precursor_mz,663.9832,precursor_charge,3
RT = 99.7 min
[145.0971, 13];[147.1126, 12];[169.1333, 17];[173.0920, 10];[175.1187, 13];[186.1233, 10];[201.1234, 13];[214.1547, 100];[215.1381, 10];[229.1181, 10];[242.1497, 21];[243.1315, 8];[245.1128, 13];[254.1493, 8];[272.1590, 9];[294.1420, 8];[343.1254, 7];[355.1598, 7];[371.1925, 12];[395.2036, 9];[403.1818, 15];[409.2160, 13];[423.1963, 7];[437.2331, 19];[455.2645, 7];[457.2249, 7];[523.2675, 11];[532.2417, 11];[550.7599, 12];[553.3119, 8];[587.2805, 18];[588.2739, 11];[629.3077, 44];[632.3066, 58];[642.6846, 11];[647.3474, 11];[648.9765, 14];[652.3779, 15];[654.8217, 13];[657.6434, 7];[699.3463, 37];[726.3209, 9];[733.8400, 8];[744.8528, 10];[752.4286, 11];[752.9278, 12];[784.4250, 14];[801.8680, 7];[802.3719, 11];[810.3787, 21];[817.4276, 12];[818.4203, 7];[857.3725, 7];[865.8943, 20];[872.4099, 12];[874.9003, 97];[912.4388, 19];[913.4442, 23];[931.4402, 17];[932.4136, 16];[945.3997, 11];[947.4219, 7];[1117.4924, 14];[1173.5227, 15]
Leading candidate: (cam)-AIEMGRDDLDGKPEQMK, fair
Ions assigned: 147.1126 is y_1; 186.1233 is internal GK; 201.1234 is internal DL-CO; 214.1547 is a_2; 215.1381 is internal IE-CO; 229.1181 is internal DL; 242.1497 is b_2; 243.1315 is internal IE; 355.1598 is internal PEQ; 371.1925 is b_3; 409.2160 is y_7 2+; 523.2675 is y_9 2+; 632.3066 is y_5; 744.8528 is y_13 2+; 801.8680 is y_14-NH3 2+; 802.3719 is y_14-NH3 2+ 13C; 810.3787 is y_14 2+; 817.4276 is y_7; 865.8943 is y_15-H2O 2+; 874.9003 is y_15 2+; 931.4402 is y_16 2+; 945.3997 is b_8; 1173.5227 is b_10

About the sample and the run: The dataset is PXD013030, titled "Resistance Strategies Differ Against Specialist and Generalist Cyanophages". Sample conditions: organism: Synechococcus; treatment: cyanophage infection. The protease here was trypsin. The measurements used Q Exactive as the mass spectrometer and HCD for fragmentation.